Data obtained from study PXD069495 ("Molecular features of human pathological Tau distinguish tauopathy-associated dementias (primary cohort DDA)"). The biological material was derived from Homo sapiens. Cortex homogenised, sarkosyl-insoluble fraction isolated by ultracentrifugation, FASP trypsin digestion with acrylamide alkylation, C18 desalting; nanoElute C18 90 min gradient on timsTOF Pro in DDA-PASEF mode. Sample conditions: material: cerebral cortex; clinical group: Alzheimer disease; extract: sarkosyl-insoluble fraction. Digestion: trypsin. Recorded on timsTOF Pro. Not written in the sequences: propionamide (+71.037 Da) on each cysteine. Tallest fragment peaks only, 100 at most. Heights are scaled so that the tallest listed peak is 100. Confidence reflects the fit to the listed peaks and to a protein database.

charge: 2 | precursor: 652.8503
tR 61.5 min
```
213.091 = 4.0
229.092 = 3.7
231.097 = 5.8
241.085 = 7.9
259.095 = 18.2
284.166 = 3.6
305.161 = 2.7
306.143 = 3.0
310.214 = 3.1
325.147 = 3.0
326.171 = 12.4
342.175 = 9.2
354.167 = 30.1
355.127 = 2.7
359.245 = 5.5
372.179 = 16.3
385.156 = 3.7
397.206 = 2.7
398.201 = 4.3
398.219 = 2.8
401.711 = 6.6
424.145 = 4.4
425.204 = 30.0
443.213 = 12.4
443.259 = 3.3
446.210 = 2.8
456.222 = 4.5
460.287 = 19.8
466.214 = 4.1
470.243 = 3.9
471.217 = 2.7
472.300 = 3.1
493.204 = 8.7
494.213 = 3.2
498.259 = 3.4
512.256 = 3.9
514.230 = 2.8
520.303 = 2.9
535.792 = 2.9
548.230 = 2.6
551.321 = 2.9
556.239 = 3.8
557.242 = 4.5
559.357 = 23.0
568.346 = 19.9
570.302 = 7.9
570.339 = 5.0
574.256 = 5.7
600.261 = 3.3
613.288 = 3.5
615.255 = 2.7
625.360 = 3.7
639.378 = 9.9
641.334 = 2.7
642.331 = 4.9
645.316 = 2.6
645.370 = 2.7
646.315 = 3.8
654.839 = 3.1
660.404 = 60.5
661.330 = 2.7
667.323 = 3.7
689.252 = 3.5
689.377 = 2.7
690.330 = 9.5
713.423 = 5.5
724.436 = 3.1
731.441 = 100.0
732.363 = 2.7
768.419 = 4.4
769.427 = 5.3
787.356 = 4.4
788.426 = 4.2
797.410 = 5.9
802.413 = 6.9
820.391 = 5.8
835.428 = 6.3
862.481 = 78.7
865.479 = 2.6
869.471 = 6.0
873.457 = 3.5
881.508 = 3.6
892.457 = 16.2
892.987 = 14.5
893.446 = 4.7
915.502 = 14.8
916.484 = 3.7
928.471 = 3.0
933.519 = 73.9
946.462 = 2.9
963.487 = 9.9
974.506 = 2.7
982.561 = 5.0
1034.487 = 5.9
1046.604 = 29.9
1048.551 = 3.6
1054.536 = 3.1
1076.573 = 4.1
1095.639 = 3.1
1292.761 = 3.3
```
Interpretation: EEIAMATVTALR
ID confidence: firm, 99%
Molecular formula: C55H97N15O19S
Monoisotopic mass: 1303.6806 Da
Matched intensity: 60%
Bond coverage: 8 of 11
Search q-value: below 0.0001
Measured neutral mass: 1303.686 Da
Residues the ladder does not order: A10-R12
Annotation: {"a2": 231.10, "b2-H2O": 241.09, "b2": 259.10, "b3-H2O": 354.17, "y3": 359.25, "b3": 372.18, "b4-H2O": 425.20, "b4": 443.21, "y4-NH3": 443.26, "y4": 460.29, "b5-H2O": 556.24, "y5": 559.36, "b5": 574.26, "y6": 660.40, "y7-H2O": 713.42, "y7": 731.44, "y8": 862.48, "y9-H2O": 915.50, "y9-NH3": 916.48, "y9": 933.52, "b9": 946.46, "y10": 1046.60}